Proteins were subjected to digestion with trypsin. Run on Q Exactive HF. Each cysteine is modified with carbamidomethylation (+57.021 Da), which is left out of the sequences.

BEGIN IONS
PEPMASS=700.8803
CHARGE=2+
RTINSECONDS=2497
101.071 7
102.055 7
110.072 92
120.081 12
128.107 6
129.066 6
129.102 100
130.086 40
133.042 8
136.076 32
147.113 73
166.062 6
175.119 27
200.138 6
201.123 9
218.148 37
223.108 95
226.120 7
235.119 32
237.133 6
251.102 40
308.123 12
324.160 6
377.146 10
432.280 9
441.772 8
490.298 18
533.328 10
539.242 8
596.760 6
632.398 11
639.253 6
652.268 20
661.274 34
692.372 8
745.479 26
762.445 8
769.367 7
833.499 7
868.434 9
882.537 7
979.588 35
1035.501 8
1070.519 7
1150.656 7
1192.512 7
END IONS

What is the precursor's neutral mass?
Computed: 1399.746 Da. Method: (m/z − 1.00728) × 2.

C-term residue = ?
Lysine (K).

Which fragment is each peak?
147.113 → y1 +K
218.148 → y2 +A
432.280 → y4 +TL
533.328 → y5 +T
632.398 → y6 +V
745.479 → y7 +L
882.537 → y8 +H
441.772 → y8(2+)
979.588 → y9 +P
490.298 → y9(2+)
1150.656 → y11 +GN
251.102 → b2 +SY
308.123 → b3 +G
769.367 → b7
868.434 → b8 +V
1070.519 → b10 +TT
129.102 → y1-H2O
130.086 → y1-NH3
200.138 → y2-H2O
201.123 → y2-NH3
639.253 → b6-NH3
223.108 → a2
692.372 → precursor-NH3(2+)
235.119 → int PH
110.072 → H immonium
136.076 → Y immonium

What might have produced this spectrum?
1. SYGNPHLVTTLAK: 0.99

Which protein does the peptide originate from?
Aminotransferase class I/classII large domain-containing protein (DPMN_152896, A0A9D4FMR8), residues 68 to 80.

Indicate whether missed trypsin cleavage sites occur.
Missed cleavages: none.